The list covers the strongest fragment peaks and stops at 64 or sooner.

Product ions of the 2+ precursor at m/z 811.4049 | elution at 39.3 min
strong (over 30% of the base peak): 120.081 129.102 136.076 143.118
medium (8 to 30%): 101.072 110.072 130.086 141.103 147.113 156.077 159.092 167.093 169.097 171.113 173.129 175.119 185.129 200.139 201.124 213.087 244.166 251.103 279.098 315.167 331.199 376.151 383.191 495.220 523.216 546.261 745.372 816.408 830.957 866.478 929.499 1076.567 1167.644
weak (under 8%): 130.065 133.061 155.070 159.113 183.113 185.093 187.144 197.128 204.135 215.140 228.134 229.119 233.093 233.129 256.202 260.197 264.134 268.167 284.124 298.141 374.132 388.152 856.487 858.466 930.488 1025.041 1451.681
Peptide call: [Carbamidomethyl]-LPDYFIAADDISPK
Confidence: 85%
Other candidates: something else (15%)
Elemental formula: C75H112N16O24; Calculated monoisotopic mass: 1620.8035 Da; Error: -5.1 ppm; Explained intensity: 60%; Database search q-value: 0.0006
Assignments: 143.118 (a1) | 136.076 (immonium Y) | 120.081 (immonium F) | 129.102 (y1-H2O) | 816.408 (y8) | 213.087 (internal PD) | 244.166 (y2) | 331.199 (y3) | 147.113 (y1) | 376.151 (internal PDY) | 130.086 (y1-NH3) | 929.499 (y9) | 279.098 (internal DY) | 251.103 (internal DY-CO) | 173.129 (internal IS-CO) | 745.372 (y7) | 201.124 (internal IS) | 1076.567 (y10) | 171.113 (b1) | 383.191 (b3) | 523.216 (internal PDYF) | 546.261 (b4) | 185.129 (internal IA) | 183.113 (internal IS-H2O) | 229.119 (internal DI) | 930.488 (b8-H2O) | 268.167 (b2) | 185.093 (internal SP)

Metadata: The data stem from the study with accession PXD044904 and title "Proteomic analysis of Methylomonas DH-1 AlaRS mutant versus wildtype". In terms of species, the sample is from Methylomonas sp. The protease used was trypsin. Precursors were fragmented using HCD; instrument: Q Exactive Plus.